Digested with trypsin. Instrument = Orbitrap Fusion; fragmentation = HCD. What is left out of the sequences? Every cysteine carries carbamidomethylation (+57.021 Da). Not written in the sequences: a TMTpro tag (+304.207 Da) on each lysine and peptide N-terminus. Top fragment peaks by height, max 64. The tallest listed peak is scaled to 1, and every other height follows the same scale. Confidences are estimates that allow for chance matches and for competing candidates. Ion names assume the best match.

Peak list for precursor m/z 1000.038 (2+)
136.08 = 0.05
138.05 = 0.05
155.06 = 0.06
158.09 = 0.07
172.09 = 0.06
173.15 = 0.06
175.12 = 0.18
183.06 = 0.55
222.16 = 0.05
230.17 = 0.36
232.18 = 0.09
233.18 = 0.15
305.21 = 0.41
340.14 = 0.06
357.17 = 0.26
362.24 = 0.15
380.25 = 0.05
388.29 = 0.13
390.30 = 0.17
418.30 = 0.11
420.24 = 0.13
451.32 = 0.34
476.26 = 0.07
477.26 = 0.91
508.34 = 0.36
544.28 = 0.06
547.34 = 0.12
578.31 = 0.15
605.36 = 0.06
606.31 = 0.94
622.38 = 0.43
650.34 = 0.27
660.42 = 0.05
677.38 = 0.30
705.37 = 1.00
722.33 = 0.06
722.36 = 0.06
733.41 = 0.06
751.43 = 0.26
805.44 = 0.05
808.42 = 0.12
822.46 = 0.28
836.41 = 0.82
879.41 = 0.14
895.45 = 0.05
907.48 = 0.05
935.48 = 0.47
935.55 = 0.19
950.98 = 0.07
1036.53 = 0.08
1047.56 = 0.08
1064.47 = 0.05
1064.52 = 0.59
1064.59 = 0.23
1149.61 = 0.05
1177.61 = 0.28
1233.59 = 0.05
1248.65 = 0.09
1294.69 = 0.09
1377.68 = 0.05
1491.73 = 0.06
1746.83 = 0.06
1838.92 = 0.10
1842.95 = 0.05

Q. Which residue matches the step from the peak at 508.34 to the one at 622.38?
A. Between the peaks lies a gap of 114.04, matching asparagine (N), for which the residue mass is 114.04.

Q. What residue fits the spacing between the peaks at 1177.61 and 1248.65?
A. Measured gap 71.04 versus residue mass 71.04: a match to alanine (A).

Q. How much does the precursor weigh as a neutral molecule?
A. Computed: 1998.061 Da. Method: (m/z − 1.00728) × 2.

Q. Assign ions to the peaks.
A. 305.21 is cleaved tag; 362.24 is b1; 451.32 is y1; 477.26 is b2; 508.34 is y2; 578.31 is a3; 605.36 is y3-NH3; 606.31 is b3; 622.38 is y3; 677.38 is a4; 705.37 is b4; 733.41 is y4-H2O; 751.43 is y4; 805.44 is y5-NH3; 808.42 is a5; 822.46 is y5; 836.41 is b5; 907.48 is a6; 935.48 is b6; 935.55 is y6; 1036.53 is a7; 1047.56 is y7-NH3; 1064.52 is b7; 1064.59 is y7; 1149.61 is a8; 1177.61 is b8; 1248.65 is b9; 1294.69 is y9; 1377.68 is b10; 1491.73 is b11

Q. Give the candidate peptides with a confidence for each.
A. GDEVMVELAENGK (prob. 99%)

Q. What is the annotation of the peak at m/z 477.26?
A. For m/z 477.26, the assignment is b2: the first 2 residues (GD), charge 1+.

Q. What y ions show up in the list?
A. y1, y2, y3, y4, y5, y6, y7 and y9.

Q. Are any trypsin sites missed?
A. No, none.